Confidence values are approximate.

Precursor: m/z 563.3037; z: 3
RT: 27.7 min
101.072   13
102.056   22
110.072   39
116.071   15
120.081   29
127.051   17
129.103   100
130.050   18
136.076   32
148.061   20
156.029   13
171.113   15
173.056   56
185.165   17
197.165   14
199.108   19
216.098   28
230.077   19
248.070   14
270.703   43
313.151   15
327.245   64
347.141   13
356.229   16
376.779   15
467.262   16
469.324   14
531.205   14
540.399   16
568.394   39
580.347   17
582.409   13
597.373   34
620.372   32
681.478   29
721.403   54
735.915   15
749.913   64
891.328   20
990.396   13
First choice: KRLAVLVGRMDSDGNG - 90%
PTMs: none
Calculated monoisotopic mass: 1686.8835 Da
Mass error: +3.4 ppm
Intensity explained: 34%
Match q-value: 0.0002
Neutral mass: 1686.889 Da
Fragment matches: 173.056 = y(2)-NH3 | 230.077 = y(3)-NH3 | 469.324 = b(4) | 540.399 = a(5) | 568.394 = b(5) | 620.372 = b(11)++ | 681.478 = b(6) | 721.403 = b(13)++ | 749.913 = b(14)++ | 891.328 = y(9)-NH3 | 990.396 = y(10)-NH3

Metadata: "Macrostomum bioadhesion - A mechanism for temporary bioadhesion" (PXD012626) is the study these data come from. Sample from Macrostomum lignano. Experimental condition: strain: DV1; material: tail tissue; extract: deglycosylated. The digest was prepared with Lys-N. Setup: Q Exactive, HCD.